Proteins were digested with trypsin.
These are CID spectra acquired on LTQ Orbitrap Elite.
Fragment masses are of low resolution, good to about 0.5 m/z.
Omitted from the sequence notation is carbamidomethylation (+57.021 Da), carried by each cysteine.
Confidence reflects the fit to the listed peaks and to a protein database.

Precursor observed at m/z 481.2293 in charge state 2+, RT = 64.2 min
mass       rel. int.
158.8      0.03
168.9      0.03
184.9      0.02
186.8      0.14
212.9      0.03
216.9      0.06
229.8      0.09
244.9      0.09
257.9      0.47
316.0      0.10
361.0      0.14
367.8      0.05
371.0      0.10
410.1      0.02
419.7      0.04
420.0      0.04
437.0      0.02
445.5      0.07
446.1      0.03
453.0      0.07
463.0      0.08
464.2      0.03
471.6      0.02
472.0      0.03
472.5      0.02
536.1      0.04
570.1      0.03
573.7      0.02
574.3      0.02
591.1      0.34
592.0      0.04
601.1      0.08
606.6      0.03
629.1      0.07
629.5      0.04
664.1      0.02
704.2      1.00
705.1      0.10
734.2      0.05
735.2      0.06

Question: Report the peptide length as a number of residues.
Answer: Peptide length = 7 residues.

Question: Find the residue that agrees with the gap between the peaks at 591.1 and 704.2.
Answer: Observed 113.1, residue mass 113.1, matched to leucine or isoleucine (L/I).

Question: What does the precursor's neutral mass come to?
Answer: In daltons, 960.444, from (m/z − 1.00728) × 2.

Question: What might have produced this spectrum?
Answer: AWIDDWR (highly likely, 90%)

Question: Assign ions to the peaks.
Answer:
158.8	immonium W
229.8	a2
257.9	b2
361.0	y2
371.0	b3
445.5	y6^2
472.0	precursor-H2O^2
591.1	y4
592.0	y4 iso1
601.1	b5
704.2	y5
705.1	y5 iso1